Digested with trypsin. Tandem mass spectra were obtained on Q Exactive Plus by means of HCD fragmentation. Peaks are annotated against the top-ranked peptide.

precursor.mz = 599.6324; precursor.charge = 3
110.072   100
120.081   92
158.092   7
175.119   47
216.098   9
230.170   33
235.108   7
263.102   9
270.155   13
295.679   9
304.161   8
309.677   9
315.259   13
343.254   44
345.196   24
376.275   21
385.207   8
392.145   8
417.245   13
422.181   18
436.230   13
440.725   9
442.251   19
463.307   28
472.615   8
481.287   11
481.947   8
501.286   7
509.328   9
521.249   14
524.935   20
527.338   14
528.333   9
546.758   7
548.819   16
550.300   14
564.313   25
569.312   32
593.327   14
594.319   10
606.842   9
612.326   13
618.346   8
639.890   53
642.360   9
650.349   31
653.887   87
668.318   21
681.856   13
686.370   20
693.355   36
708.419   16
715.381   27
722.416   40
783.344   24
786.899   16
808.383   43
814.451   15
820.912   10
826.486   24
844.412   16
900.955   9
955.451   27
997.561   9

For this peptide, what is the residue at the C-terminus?
Arginine, symbol R.

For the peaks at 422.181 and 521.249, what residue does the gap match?
gap=99.068; residue=valine (V); residue mass=99.068

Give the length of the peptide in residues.
Residues: 13.

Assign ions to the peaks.
  175.119 y1 +R
  422.181 y3 +SC(cam)
  521.249 y4 +V
  668.318 y5 +F
  783.344 y6 +D
  345.196 b1 +(tmt)-D
  442.251 b2 +P
  686.370 b4 +PF
  158.092 y1-NH3
  120.081 immonium F
  230.170 whole tag

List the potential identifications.
(tmt)-DPPFTNLDFVSC(cam)R, very strong
Further peaks fit a co-eluting peptide: (tmt)-LPSALDNRPLHFDEFLER, 4+, precursor 600.32. Ions: y2 304.161, y3 417.245, b3 527.338, y4 564.313, y5 693.355, y6 808.383, b6 826.486, y7 955.451